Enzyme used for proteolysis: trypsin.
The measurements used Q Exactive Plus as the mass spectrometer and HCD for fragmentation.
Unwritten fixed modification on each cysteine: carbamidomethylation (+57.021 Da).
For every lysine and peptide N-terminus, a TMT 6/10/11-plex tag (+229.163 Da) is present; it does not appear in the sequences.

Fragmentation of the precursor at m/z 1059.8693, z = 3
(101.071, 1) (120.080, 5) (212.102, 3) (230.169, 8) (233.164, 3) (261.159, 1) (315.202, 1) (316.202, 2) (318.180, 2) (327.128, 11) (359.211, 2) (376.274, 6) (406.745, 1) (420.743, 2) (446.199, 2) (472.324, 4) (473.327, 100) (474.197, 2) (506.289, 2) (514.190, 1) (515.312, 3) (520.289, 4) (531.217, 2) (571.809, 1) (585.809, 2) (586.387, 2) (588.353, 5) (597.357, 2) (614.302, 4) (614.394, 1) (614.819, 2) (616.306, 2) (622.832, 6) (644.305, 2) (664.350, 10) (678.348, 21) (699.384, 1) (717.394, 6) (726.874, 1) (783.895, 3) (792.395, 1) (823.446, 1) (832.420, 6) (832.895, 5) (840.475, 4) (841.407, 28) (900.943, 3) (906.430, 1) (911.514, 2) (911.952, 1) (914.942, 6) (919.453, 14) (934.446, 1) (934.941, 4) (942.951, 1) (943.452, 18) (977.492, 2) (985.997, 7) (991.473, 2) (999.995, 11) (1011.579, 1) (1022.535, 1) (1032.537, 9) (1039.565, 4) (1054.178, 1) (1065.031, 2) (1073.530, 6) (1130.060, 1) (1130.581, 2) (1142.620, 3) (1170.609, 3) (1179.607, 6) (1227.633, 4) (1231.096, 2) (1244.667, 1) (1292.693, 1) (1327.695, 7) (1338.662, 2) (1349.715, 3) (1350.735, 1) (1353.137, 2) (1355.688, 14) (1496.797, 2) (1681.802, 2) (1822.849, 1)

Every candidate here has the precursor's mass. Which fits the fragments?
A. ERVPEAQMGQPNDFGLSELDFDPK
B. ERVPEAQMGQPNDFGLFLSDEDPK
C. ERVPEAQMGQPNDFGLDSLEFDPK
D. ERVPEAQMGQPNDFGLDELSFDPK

The answer is ERVPEAQMGQPNDFGLFLSDEDPK, option B.

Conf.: 99%
Peak assignments: 101.07 = imm Q | 120.08 = imm F | 212.10 = internal PN | 230.17 = tag ion | 233.16 = internal LF-CO | 261.16 = internal LF | 318.18 = internal FGL | 327.13 = internal PND | 359.21 = b1 | 376.27 = y1 | 420.74 = b5++ | 473.33 = y2 | 474.20 = internal PNDF | 515.31 = b2 | 520.29 = b7++ | 531.22 = internal PNDFG | 585.81 = b8++ | 586.39 = a3 | 588.35 = y3 | 597.36 = b3-NH3 | 644.31 = internal PNDFGL | 678.35 = b10++ | 699.38 = y4-H2O | 717.39 = y4 | 726.87 = b11++ | 783.90 = b12++ | 823.45 = b5-NH3 | 832.42 = y5 | 832.90 = b13-NH3++ | 840.48 = b5 | 841.41 = b13++ | 906.43 = b14-NH3++ | 911.51 = b6 | 911.95 = y14++ | 914.94 = b14++ | 919.45 = y6 | 934.45 = b15-H2O++ | 934.94 = b15-NH3++ | 943.45 = b15++ | 991.47 = b16-NH3++ | 1000.00 = b16++ | 1011.58 = a7 | 1022.54 = b7-NH3 | 1032.54 = y7 | 1039.57 = b7 | 1073.53 = b17++ | 1142.62 = a8 | 1170.61 = b8 | 1179.61 = y8 | 1227.63 = b9 | 1231.10 = b20++ | 1292.69 = y9 | 1327.70 = a10 | 1338.66 = b10-NH3 | 1349.72 = y10 | 1353.14 = b22++ | 1355.69 = b10 | 1681.80 = b13